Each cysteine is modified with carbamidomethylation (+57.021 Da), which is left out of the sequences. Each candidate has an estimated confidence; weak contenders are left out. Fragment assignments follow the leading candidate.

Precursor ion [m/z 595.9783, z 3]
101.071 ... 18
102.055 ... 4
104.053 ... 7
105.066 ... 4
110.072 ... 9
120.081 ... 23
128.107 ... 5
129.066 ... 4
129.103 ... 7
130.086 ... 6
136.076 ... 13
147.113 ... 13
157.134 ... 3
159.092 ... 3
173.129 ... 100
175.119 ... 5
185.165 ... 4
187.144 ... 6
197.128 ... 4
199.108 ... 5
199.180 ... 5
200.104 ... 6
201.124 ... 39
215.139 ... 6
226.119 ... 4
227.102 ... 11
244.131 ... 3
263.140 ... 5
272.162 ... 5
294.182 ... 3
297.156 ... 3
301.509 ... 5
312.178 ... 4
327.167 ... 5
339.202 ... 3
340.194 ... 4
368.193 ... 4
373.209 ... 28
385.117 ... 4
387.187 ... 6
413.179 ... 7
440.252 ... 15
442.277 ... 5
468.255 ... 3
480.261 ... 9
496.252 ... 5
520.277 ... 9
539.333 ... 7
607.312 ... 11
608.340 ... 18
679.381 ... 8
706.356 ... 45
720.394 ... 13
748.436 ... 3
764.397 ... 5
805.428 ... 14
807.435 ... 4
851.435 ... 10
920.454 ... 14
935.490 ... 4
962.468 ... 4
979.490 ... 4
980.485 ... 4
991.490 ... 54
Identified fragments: y3 (373.209), imm. F (120.081), imm. Q (101.071), b6 (608.340), b4 (440.252), y6 (720.394), y1 (147.113), y5 (607.312), y7 (851.435), y4 (520.277), b7 (679.381), y1-H2O (129.103), imm. M (104.053), y1-NH3 (130.086), b3 (327.167), internal-PAAQQ (496.252), b2 (199.108), y8 iso1 (980.485), internal-PAAQ (368.193), imm. E (102.055), b8 (807.435), y8 (979.490), b9 (935.490), y8-NH3 (962.468), internal-PQI (339.202)
Proposed sequence: TPQIPAAQQMLSFPEK
How sure: 99%
Mass error: -0.0 ppm | Cleavages seen: 12 of 15 | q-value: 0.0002 | Observed mass: 1784.913 Da | Stretches of unproven order: T1-P2, P5-A6, P14-E15
Apparently also in the isolation window: SIADVPEWFK (2+), giving b2 (201.124), b3 (272.162), y2 (294.182), b4 (387.187), y3 (480.261), y5 (706.356), y6 (805.428), y7 (920.454), y8 (991.490)

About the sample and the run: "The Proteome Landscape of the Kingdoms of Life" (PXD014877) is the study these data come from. Sample details: organism: Gallus gallus; fraction: high-pH fraction 7. Enzyme used for proteolysis: trypsin. Spectra were recorded on Q Exactive using HCD fragmentation.